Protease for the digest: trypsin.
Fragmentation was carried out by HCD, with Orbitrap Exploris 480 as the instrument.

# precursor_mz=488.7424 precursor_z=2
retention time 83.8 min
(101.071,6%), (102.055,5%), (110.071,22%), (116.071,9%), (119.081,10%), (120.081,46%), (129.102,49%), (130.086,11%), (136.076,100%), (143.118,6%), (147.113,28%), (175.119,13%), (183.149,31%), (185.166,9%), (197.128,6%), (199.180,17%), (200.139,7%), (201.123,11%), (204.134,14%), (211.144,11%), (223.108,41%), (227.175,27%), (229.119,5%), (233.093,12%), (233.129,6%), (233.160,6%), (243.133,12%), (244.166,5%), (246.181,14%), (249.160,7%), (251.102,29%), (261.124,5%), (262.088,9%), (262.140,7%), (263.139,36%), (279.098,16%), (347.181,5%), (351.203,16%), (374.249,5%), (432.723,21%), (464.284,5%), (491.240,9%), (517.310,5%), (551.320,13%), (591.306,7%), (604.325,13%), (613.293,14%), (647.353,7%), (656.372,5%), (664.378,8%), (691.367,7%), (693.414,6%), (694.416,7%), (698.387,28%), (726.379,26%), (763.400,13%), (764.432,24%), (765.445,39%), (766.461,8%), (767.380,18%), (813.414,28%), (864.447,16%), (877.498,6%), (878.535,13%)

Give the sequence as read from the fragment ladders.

The 2+ precursor ion, m/z 488.7424, has neutral mass 975.470 Da.

y series, read from the C-terminus, starting from water plus a proton (19.018):
y1 147.113: +128.095 = K
y2 204.134: +57.021 = G
y3 351.203: +147.069 = F
y4 464.284: +113.081 = L/I
y5 551.320: +87.036 = S
y6 698.387: +147.067 = F
y7 813.414: +115.027 = D
Taking the last y ion from MH+ leaves 163.06 = Y

Peptide matched to the spectrum: YDFSLFGK, computed mass 975.470 Da. Caveat: nothing in these steps tells L from I.

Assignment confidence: 99%
What each peak is: y1 (147.113), y2 (204.134), y3 (351.203), y4 (464.284), y5 (551.320), y6 (698.387), y7 (813.414), b2 (279.098), y1-H2O (129.102), y1-NH3 (130.086), a2 (251.102), F immonium (120.081), Y immonium (136.076)